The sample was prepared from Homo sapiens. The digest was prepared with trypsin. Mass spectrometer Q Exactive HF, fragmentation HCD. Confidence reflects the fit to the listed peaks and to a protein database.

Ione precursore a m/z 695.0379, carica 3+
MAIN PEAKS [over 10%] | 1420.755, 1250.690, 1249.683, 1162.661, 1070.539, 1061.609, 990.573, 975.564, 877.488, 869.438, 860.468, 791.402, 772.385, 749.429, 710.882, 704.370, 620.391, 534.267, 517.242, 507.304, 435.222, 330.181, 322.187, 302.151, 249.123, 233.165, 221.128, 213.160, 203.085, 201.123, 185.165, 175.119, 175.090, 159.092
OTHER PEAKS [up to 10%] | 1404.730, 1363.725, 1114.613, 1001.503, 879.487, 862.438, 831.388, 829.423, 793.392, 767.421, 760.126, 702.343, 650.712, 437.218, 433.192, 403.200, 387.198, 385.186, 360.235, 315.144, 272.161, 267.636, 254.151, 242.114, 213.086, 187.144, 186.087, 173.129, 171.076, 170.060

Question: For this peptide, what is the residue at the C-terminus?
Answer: Arginine, symbol R.

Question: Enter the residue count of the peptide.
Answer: The peptide has 18 residues.

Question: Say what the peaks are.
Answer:
175.119,y1 +R
360.235,y2 +K(cam)
507.304,y3 +F
620.391,y4 +L
749.429,y5 +E
877.488,y6 +Q
990.573,y7 +I
1061.609,y8 +A
1162.661,y9 +T
1249.683,y10 +S
1363.725,y11 +N
1420.755,y12 +G
710.882,y12 2+
767.421,y13 2+ +I
203.085,b2 +MA
302.151,b3 +V
403.200,b4 +T
860.468,y6-NH3
385.186,b4-H2O
175.090,a2
173.129,int. VT-CO
201.123,int. VT
221.128,int. TF-CO
249.123,int. TF
254.151,int. AVT-H2O
272.161,int. AVT

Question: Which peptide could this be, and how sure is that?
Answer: MAVTFIGNSTAIQELFK(cam)R [highly likely]

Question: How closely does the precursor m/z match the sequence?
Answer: Expected m/z 695.0383; deviation -0.6 ppm.